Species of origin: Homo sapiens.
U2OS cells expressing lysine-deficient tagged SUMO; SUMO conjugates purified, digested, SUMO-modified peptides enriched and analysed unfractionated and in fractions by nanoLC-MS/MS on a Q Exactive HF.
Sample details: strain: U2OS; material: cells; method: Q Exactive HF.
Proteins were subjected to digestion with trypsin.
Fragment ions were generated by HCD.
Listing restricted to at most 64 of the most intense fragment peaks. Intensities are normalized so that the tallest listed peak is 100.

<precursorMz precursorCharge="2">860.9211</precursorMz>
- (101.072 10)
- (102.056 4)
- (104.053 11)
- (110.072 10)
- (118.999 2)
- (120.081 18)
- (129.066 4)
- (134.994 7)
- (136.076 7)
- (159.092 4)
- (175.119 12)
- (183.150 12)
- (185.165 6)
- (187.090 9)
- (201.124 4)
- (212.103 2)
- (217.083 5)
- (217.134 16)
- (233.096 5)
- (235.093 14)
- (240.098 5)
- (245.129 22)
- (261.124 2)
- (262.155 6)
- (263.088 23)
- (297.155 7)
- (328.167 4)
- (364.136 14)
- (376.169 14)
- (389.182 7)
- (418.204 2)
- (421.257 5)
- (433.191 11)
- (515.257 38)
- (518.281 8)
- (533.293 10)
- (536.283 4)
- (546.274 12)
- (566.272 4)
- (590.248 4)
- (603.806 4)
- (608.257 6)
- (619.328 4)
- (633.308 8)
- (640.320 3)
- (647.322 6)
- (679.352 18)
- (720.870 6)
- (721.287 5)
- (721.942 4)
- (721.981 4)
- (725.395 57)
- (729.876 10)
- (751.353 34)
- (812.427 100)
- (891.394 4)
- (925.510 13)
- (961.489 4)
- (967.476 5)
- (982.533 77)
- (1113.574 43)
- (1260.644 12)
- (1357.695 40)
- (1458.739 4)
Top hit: MMTPFMGISPLPGGER [99%]
Mass error: +7.5 ppm
Backbone bonds with an ion: 11 of 15
From protein: Autism susceptibility gene 2 protein (AUTS2, Q8WXX7)
Species: Homo sapiens
Peak assignments:
mz,ion
102.06,imm. E
104.05,imm. M
120.08,imm. F
175.12,y1
201.12,int(IS)
212.10,int(PGG)
217.13,int(PF-CO)
233.10,int(MT)
235.09,a2
245.13,int(PF)
263.09,b2
364.14,b3
376.17,int(PFM)
418.20,y4
433.19,int(PFMG)
515.26,y5
546.27,int(PFMGI)
590.25,b5-H2O
608.26,b5
633.31,int(PFMGIS)
679.35,y13^2+
720.87,y14-H2O^2+
721.29,b6-H2O
725.40,y7
729.88,y14^2+
812.43,y8
891.39,b8-H2O
925.51,y9
982.53,y10
1113.57,y11
1260.64,y12
1357.70,y13
1458.74,y14